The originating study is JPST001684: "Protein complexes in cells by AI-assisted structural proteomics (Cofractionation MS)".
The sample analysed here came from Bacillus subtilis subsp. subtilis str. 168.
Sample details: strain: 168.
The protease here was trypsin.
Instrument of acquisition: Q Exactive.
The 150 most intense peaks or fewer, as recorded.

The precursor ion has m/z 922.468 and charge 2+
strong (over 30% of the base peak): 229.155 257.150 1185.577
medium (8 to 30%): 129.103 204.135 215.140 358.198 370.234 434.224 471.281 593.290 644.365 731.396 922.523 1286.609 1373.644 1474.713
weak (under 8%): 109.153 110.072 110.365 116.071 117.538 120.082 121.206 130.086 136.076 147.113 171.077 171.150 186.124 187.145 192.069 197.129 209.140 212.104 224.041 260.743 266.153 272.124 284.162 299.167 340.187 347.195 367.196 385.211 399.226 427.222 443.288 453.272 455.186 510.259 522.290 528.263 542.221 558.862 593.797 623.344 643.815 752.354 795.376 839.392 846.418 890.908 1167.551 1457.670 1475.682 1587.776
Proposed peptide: LE(me)ITSTPNQDSPLTEGK, probability 90%
Modifications: methylation on E2
Calculated monoisotopic mass: 1842.9211 Da
Explained intensity: 79%
Species: Bacillus subtilis
Peak labels: 257.150 [b2], 1185.577 [y11], 229.155 [a2], 644.365 [y6], 1373.644 [y13], 204.135 [y2], 731.396 [y7], 1286.609 [y12], 215.140 [int IT], 1474.713 [y14], 370.234 [b3], 434.224 [y4], 471.281 [b4], 593.290 [y11 2+], 129.103 [y1-H2O], 358.198 [int E(me)IT], 1587.776 [y15], 340.187 [int E(me)IT-H2O], 1167.551 [y11-H2O], 197.129 [int IT-H2O], 453.272 [b4-H2O], 542.221 [int PNQDS], 187.145 [int IT-CO], 846.418 [y8], 643.815 [y12 2+], 147.113 [y1], 212.104 [int PN], 130.086 [y1-NH3], 186.124 [y2-H2O], 1457.670 [y14-NH3], 443.288 [a4], 455.186 [int PNQD], 399.226 [int SPLT]